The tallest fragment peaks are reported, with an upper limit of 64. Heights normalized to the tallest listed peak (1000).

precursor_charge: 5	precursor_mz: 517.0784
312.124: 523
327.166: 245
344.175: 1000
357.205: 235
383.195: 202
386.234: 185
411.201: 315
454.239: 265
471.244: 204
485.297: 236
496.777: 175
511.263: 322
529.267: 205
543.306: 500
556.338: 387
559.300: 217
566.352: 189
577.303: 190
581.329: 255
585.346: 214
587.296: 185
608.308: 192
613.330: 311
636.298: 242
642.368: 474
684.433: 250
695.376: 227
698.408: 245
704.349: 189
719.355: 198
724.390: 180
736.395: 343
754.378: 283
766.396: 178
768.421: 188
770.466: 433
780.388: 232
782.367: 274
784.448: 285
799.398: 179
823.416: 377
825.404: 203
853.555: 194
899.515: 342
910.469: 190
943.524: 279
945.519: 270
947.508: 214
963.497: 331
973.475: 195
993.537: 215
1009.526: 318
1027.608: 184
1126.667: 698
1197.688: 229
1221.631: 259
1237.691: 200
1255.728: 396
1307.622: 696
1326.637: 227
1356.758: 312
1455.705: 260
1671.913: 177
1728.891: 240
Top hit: SSHVKDGAKVSETEVKEKVAKPDL
P(correct): 0.99
Formula: C111H189N31O39; Calculated monoisotopic mass: 2580.3759 Da; Intensity explained: 49%; Bonds covered: 14 of 23; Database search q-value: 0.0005; Organism: Rattus norvegicus; Observed mass: 2580.356 Da; Residues whose order the peaks leave open: S1-H3, K5-A8, S11-E12, A20-K21, P22-L24
Assignments:
312.124: 523 b3
327.166: 245 unknown
344.175: 1000 y3
357.205: 235 EVK internal
383.195: 202 a4
386.234: 185 KEK internal
411.201: 315 b4
454.239: 265 unknown
471.244: 204 unknown
485.297: 236 VKEK internal
496.777: 175 unknown
511.263: 322 unknown
529.267: 205 unknown
543.306: 500 y5
556.338: 387 unknown
559.300: 217 unknown
566.352: 189 unknown
577.303: 190 unknown
581.329: 255 unknown
585.346: 214 unknown
587.296: 185 unknown
608.308: 192 unknown
613.330: 311 b12(2+)
636.298: 242 b6-H2O
642.368: 474 y6
684.433: 250 unknown
695.376: 227 unknown
698.408: 245 unknown
704.349: 189 unknown
719.355: 198 b14-H2O(2+)
724.390: 180 y20(3+)
736.395: 343 unknown
754.378: 283 a8
766.396: 178 unknown
768.421: 188 unknown
770.466: 433 y7
780.388: 232 unknown
782.367: 274 b8
784.448: 285 unknown
799.398: 179 unknown
823.416: 377 unknown
825.404: 203 unknown
853.555: 194 unknown
899.515: 342 y8
910.469: 190 b9
943.524: 279 unknown
945.519: 270 unknown
947.508: 214 unknown
963.497: 331 unknown
973.475: 195 unknown
993.537: 215 unknown
1009.526: 318 b10
1027.608: 184 y9
1126.667: 698 y10
1197.688: 229 unknown
1221.631: 259 unknown
1237.691: 200 y11-H2O
1255.728: 396 y11
1307.622: 696 unknown
1326.637: 227 b13
1356.758: 312 y12
1455.705: 260 b14
1671.913: 177 y15
1728.891: 240 unknown

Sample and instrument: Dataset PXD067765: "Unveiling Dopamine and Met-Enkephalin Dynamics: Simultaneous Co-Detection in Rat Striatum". Material from Rattus norvegicus was analysed. Released neuropeptides captured on C18 microbeads placed on striatal slices, eluted and analysed by nanoLC-nanoESI-TIMS-MS/MS on a Bruker timsTOF Pro 2. Sample conditions: material: striatal slice releasate; extract: C18 microbead capture. The peptides went into the measurement without being digested by a protease. Measured on timsTOF Pro 2.